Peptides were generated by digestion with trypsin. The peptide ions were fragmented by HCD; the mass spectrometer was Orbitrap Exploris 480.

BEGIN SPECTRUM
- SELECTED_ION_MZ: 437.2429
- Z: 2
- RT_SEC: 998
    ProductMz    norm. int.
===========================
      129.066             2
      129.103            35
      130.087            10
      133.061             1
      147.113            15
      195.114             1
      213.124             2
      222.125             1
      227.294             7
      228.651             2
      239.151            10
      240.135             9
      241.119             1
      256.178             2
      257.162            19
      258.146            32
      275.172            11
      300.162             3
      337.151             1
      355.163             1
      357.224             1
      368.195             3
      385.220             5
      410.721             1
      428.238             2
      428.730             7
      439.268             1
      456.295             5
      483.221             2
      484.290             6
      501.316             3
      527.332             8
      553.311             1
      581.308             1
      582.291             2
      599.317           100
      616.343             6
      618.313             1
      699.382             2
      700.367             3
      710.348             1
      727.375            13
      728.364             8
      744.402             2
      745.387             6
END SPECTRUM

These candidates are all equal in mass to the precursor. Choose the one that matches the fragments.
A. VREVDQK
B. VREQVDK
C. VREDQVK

Candidate A. The matched b and y ions number 9 for A, 5 for B and 5 for C.

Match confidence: firm, 99%
Explained peaks:
mz,ion
147.113,y1
275.172,y2
618.313,y5
256.178,b2
385.220,b3
484.290,b4
599.317,b5
300.162,b5++
727.375,b6
129.103,y1-H2O
130.087,y1-NH3
257.162,y2-H2O
258.146,y2-NH3
239.151,b2-NH3
368.195,b3-NH3
581.308,b5-H2O
582.291,b5-NH3
710.348,b6-NH3
357.224,a3
456.295,a4
699.382,a6
428.238,prec-H2O++
428.730,prec-NH3++